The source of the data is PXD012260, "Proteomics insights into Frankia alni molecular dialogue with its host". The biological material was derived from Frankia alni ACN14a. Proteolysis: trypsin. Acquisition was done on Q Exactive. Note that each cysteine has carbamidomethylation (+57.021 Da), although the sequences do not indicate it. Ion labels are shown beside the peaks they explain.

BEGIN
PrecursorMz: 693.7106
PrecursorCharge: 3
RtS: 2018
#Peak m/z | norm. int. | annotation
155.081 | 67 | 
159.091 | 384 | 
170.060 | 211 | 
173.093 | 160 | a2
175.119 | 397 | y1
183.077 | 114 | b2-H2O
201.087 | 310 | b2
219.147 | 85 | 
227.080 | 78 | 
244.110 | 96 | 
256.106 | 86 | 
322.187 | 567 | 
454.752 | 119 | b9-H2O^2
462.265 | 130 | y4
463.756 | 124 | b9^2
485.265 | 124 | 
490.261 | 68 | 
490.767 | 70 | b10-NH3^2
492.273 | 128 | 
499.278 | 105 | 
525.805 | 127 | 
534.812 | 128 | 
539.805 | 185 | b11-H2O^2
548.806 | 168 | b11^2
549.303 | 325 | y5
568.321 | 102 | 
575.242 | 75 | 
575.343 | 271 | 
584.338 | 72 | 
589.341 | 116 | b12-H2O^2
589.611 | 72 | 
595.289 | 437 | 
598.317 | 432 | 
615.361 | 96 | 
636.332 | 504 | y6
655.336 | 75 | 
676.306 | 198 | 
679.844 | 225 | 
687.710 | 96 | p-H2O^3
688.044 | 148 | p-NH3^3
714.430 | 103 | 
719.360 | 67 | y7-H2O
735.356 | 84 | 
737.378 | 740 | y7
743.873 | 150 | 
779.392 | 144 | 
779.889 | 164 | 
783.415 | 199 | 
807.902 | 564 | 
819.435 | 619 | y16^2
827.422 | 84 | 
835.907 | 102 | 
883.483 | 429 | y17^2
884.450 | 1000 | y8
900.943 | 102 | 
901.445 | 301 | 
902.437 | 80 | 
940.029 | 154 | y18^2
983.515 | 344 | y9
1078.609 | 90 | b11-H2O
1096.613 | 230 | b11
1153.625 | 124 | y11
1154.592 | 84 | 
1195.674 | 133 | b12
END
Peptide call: EALKGGRVDAVVFTSSSTVR [very strong]
Modified residues: none; Share of listed intensity explained: 52%; Protein: Uroporphyrin-III C-methyltransferase (hemD, Q0RS15); Observed mass: 2078.110 Da